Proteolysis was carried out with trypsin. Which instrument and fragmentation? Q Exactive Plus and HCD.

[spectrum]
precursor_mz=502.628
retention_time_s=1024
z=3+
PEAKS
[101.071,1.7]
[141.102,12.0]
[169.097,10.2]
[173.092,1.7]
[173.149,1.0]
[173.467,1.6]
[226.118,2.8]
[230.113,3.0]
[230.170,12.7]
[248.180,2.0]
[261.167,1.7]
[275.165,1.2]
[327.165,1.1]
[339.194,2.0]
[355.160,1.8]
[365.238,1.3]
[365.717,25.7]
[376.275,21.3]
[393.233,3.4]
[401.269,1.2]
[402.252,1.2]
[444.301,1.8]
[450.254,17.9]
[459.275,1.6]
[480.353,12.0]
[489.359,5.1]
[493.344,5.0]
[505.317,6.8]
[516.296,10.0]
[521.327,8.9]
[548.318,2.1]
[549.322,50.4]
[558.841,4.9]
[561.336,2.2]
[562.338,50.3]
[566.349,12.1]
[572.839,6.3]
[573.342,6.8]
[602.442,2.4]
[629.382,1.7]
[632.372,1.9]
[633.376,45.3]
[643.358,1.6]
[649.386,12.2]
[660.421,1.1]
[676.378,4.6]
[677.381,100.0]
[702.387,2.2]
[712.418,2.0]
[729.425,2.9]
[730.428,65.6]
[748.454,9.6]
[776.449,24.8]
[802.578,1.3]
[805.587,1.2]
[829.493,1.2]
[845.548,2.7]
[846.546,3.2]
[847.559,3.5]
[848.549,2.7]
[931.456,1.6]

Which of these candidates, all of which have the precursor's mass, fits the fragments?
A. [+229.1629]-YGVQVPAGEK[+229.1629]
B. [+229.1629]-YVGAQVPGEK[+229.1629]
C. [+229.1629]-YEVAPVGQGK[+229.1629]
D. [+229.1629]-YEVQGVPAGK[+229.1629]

[+229.1629]-YGVQVPAGEK[+229.1629], labeled A.

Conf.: 99%
Ion assignments: 376.275 [y1]; 505.317 [y2]; 562.338 [y3]; 633.376 [y4]; 730.428 [y5]; 365.717 [y5^2+]; 829.493 [y6]; 393.233 [b1]; 450.254 [b2]; 549.322 [b3]; 677.381 [b4]; 776.449 [b5]; 712.418 [y5-H2O]; 548.318 [y9-H2O^2+]; 365.238 [a1]; 521.327 [a3]; 649.386 [a4]; 748.454 [a5]; 141.102 [PA-CO internal]; 169.097 [PA internal]; 226.118 [PAG internal]; 355.160 [PAGE internal]; 101.071 [immonium Q]; 230.170 [cleaved tag]